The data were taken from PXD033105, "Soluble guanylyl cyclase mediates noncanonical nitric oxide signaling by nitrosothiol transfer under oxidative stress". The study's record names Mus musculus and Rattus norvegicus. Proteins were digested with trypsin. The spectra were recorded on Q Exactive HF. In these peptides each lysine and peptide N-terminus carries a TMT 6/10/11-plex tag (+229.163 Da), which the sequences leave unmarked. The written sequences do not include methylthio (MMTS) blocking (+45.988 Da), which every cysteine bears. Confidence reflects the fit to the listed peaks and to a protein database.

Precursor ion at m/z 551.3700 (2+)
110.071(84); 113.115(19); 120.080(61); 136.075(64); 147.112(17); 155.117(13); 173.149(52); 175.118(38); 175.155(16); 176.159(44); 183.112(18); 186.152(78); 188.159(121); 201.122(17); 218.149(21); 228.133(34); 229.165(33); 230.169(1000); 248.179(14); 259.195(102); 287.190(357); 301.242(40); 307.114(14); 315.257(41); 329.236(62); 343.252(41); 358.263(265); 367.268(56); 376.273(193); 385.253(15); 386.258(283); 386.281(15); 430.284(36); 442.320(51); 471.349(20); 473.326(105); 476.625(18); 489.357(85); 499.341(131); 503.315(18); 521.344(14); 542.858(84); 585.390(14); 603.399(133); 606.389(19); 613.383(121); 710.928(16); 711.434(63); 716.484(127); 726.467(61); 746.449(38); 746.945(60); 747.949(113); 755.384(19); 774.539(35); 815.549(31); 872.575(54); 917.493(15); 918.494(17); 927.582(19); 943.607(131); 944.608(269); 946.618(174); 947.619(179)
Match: GLVGGLK 0.50; else GVLGGLK 0.35; else anything else 0.15
Neutral mass: 1100.725 Da
Annotated peaks (top candidate): 376.273 (y1), 489.357 (y2), 603.399 (y4), 815.549 (y6), 287.190 (b1), 499.341 (b3), 613.383 (b5), 726.467 (b6), 358.263 (y1-H2O), 585.390 (y4-H2O), 259.195 (a1), 471.349 (a3), 542.858 (parent-NH3²⁺), 228.133 (GGL internal), 230.169 (cleaved tag)